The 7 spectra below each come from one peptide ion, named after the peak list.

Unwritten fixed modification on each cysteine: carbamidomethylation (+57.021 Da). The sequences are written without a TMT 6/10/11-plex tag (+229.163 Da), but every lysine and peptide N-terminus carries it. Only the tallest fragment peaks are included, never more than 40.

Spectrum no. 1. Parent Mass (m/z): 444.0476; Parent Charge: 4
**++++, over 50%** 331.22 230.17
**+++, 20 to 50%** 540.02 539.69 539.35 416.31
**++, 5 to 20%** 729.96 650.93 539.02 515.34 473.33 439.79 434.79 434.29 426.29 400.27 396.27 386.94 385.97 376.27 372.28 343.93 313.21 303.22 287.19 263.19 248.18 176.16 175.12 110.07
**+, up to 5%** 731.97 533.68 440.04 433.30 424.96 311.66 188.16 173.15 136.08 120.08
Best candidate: KKLENPK
Estimated confidence: 0.90
Precursor error: -4.6 ppm; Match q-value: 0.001; Observed mass: 1772.161 Da
Peak annotations:
| m/z | ion |
|---|---|
| 230.17 | intact tag |
| 473.33 | y2 |
| 376.27 | y1 |
| 434.29 | b5+++ |
| 396.27 | b4+++ |
| 439.79 | prec-NH3++++ |
| 650.93 | b5++ |
| 440.04 | prec-NH3++++ iso1 |

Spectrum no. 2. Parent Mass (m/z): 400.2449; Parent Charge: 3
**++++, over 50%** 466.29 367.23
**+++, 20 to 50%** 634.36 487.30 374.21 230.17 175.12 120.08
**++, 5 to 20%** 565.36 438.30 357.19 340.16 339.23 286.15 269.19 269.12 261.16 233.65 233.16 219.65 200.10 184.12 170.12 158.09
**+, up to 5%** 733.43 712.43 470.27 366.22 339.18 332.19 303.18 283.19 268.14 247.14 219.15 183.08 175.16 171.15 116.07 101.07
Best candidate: HVVFIAQR
Estimated confidence: 0.99
Precursor error: -4.7 ppm; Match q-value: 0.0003; Observed mass: 1197.713 Da
Peak annotations:
| m/z | ion |
|---|---|
| 367.23 | b1 |
| 466.29 | b2 |
| 120.08 | immonium F |
| 634.36 | y5 |
| 374.21 | y3 |
| 175.12 | y1 |
| 230.17 | intact tag |
| 487.30 | y4 |
| 339.23 | a1 |
| 565.36 | b3 |
| 233.16 | int(FI-CO) |
| 200.10 | int(AQ) |
| 286.15 | y2-NH3 |
| 357.19 | y3-NH3 |
| 184.12 | b1++ |
| 233.65 | b2++ |
| 438.30 | a2 |
| 158.09 | y1-NH3 |
| 261.16 | int(FI) |
| 219.15 | int(VF-CO) |
| 712.43 | b4 |
| 733.43 | y6 |
| 303.18 | y2 |
| 283.19 | b3++ |
| 247.14 | int(VF) |
| 470.27 | y4-NH3 |
| 332.19 | int(FIA) |
| 101.07 | immonium Q |

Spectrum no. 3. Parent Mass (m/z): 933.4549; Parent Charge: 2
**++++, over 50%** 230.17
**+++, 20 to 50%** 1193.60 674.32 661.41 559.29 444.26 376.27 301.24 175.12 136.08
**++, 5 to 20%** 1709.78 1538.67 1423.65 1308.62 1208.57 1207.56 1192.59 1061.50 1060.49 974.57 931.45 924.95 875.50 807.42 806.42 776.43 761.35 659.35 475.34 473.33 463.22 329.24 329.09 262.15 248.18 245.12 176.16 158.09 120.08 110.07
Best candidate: VDDDSLGEFPVSNSR
Estimated confidence: 0.99
Precursor error: -2.9 ppm; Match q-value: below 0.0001; Observed mass: 1864.895 Da
Peak annotations:
| m/z | ion |
|---|---|
| 230.17 | intact tag |
| 175.12 | y1 |
| 674.32 | b4 |
| 559.29 | b3 |
| 444.26 | b2 |
| 301.24 | a1 |
| 120.08 | immonium F |
| 329.24 | b1 |
| 1061.50 | b8 iso1 |
| 1192.59 | y11 |
| 1060.49 | b8 |
| 924.95 | prec-NH3++ |
| 806.42 | y7 |
| 262.15 | y2 |
| 659.35 | y6 |
| 761.35 | b5 |
| 1208.57 | b9 iso1 |
| 158.09 | y1-NH3 |
| 245.12 | y2-NH3 |
| 1207.56 | b9 |
| 463.22 | y4 |
| 931.45 | b7 |

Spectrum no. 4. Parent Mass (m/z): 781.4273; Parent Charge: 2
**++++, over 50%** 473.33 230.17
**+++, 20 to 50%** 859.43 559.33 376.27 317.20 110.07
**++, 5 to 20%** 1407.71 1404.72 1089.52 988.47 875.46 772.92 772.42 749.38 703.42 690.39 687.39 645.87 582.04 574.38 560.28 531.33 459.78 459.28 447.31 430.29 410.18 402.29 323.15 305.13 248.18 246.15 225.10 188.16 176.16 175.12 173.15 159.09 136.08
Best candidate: SLEQGDETPK
Estimated confidence: 0.99
Precursor error: -0.0 ppm; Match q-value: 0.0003; Observed mass: 1560.840 Da
Peak annotations:
| m/z | ion |
|---|---|
| 230.17 | intact tag |
| 473.33 | y2 |
| 317.20 | b1 |
| 376.27 | y1 |
| 559.33 | b3 |
| 859.43 | b6 |
| 430.29 | b2 |
| 1089.52 | b8 |
| 703.42 | y4 |
| 988.47 | b7 |
| 772.92 | prec-H2O++ iso1 |
| 687.39 | b4 |
| 574.38 | y3 |
| 531.33 | a3 |
| 772.42 | prec-H2O++ |
| 402.29 | a2 |
| 875.46 | y6 |

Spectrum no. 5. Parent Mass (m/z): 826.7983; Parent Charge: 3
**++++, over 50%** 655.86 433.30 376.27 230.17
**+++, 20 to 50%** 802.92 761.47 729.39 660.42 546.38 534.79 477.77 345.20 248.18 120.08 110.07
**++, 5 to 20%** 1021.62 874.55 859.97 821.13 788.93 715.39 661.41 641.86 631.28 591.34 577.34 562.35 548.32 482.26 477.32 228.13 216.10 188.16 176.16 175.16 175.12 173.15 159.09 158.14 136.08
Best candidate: DHKDNLEFFLTNLGK
Estimated confidence: 0.99
Precursor error: -6.3 ppm; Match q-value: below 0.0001; Observed mass: 2477.373 Da
Peak annotations:
| m/z | ion |
|---|---|
| 230.17 | intact tag |
| 655.86 | b7++ |
| 433.30 | y2 |
| 376.27 | y1 |
| 477.77 | b4++ |
| 729.39 | b8++ |
| 761.47 | y5 |
| 345.20 | b1 |
| 802.92 | b9++ |
| 120.08 | immonium F |
| 660.42 | y4 |
| 546.38 | y3 |
| 110.07 | immonium H |
| 534.79 | b5++ |
| 591.34 | b6++ |
| 874.55 | y6 |
| 1021.62 | y7 |
| 228.13 | int(NL) |
| 821.13 | prec-NH3+++ |
| 216.10 | int(TN) |
| 482.26 | b2 |

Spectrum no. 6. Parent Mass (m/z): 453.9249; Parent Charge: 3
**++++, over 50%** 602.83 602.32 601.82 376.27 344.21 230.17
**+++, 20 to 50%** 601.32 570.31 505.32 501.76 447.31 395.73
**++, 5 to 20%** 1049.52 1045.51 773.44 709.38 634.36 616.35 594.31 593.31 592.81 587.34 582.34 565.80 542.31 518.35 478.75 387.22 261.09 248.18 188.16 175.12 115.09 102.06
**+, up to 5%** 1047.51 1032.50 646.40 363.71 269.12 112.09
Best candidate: GGPEREEK
Estimated confidence: 0.99
Precursor error: -2.3 ppm; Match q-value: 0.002; Observed mass: 1358.753 Da
Peak annotations:
| m/z | ion |
|---|---|
| 230.17 | intact tag |
| 344.21 | b2 |
| 376.27 | y1 |
| 570.31 | b4 |
| 505.32 | y2 |
| 395.73 | y4++ |
| 634.36 | y3 |
| 102.06 | immonium E |
| 542.31 | a4 |
| 387.22 | y4-NH3++ |
| 616.35 | y3-H2O |
| 773.44 | y4-NH3 |
| 709.38 | b5-NH3 |
| 363.71 | b5++ |
| 112.09 | immonium R-NH3 |

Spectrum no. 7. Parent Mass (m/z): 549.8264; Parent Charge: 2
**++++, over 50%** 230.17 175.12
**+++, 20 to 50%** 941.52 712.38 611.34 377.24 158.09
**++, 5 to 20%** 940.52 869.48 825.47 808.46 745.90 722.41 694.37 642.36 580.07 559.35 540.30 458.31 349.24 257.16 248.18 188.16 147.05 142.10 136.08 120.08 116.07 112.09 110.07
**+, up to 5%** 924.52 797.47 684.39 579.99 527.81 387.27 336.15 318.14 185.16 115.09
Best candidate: FYATLVR
Estimated confidence: 0.99
Precursor error: -4.9 ppm; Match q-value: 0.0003; Observed mass: 1097.638 Da
Peak annotations:
| m/z | ion |
|---|---|
| 175.12 | y1 |
| 230.17 | intact tag |
| 712.38 | b4 |
| 611.34 | b3 |
| 377.24 | b1 |
| 158.09 | y1-NH3 |
| 540.30 | b2 |
| 257.16 | y2-NH3 |
| 722.41 | y6 |
| 694.37 | b4-H2O |
| 825.47 | b5 |
| 349.24 | a1 |
| 120.08 | immonium F |
| 112.09 | immonium R-NH3 |
| 136.08 | immonium Y |
| 559.35 | y5 |
| 336.15 | int(YAT) |
| 318.14 | int(YAT-H2O) |
| 684.39 | a4 |
| 387.27 | y3 |
| 797.47 | a5 |

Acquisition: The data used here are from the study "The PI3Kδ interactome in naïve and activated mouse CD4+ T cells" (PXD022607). Source species: Mus musculus. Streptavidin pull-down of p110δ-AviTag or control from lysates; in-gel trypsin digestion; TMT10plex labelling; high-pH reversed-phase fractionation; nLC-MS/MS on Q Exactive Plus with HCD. Sample conditions: material: CD4+ T cell blasts; extract: streptavidin affinity purification; mixed: p110δ-AviTag vs control pull-down, unstimulated vs TCR-stimulated. Digestion was done with trypsin. The spectra come from Q Exactive Plus, and fragmentation was by HCD.